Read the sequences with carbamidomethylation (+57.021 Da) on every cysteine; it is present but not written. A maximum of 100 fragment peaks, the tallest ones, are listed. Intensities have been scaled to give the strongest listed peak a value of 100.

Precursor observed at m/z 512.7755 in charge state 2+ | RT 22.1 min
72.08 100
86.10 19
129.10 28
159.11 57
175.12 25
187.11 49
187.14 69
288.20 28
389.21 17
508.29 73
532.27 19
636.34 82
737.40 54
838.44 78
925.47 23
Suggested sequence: VSTTQGYLR
Match confidence: 99%
Other contenders: none close
Mods: none
Precursor error: +1.5 ppm
Matched intensity: 84%
Backbone bonds with an ion: 7 of 8
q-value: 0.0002
Neutral mass: 1023.536 Da
Stretches of unproven order: G6-Y7
Ion assignments: imm(V) 72.08, imm(L/I) 86.10, a2 159.11, y1 175.12, b2 187.11, y2 288.20, b4 389.21, y4 508.29, y5 636.34, y6 737.40, y7 838.44, y8 925.47

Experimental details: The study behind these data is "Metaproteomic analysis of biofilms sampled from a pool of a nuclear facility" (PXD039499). The sample: organism: biofilm bacterial community (Sphingomonas, Caulobacter, Acidovorax); material: biofilm scraped from pool wall; setting: storage pool for radioactive materials in a nuclear facility. The proteins were cleaved with trypsin. The spectra were recorded on Q Exactive HF.